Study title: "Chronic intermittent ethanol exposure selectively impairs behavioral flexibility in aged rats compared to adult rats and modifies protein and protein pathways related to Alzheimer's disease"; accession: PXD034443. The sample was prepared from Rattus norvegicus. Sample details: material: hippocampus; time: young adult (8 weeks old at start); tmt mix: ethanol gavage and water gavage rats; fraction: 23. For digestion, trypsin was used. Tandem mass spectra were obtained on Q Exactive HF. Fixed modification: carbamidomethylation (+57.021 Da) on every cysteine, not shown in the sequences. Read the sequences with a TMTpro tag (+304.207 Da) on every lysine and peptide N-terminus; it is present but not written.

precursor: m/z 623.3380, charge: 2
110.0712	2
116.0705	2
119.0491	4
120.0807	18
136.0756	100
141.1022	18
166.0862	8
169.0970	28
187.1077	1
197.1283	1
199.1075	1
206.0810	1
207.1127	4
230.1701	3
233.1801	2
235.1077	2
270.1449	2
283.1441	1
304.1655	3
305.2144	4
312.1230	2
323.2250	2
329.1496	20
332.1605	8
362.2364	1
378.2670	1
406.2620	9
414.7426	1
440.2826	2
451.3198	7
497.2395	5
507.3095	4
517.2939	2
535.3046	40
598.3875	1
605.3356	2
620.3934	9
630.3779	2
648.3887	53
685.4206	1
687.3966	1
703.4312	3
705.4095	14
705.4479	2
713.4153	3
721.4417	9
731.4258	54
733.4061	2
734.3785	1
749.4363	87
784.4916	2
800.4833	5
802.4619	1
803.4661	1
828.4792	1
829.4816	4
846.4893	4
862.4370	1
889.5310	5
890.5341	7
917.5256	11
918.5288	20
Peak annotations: F immonium 120.08, Y immonium 136.08, int. PA-28 141.10, y1 166.09, int. PA 169.10, int. TP 199.11, int. AY-28 207.11, int. AY 235.11, int. TPA 270.14, whole tag 305.21, y2 329.15, int. PAY 332.16, a1 378.27, b1 406.26, y4 497.24, a2 507.31, b2-18 517.29, b2 535.30, a3 620.39, b3-18 630.38, b3 648.39, a4 721.44, b4-18 731.43, b4 749.44, b5-18 828.48, b5 846.49, a6 889.53, b6 917.53
Ranked matches: {"TELTPAYF": 0.99}
Molecular formula: C53[13C]7H89N9[15N]2O17
Monoisotopic mass: 1244.6613 Da
Error: +0.1 ppm
Matched intensity: 82%
Source protein: Dihydropteridine reductase (Qdpr, P11348)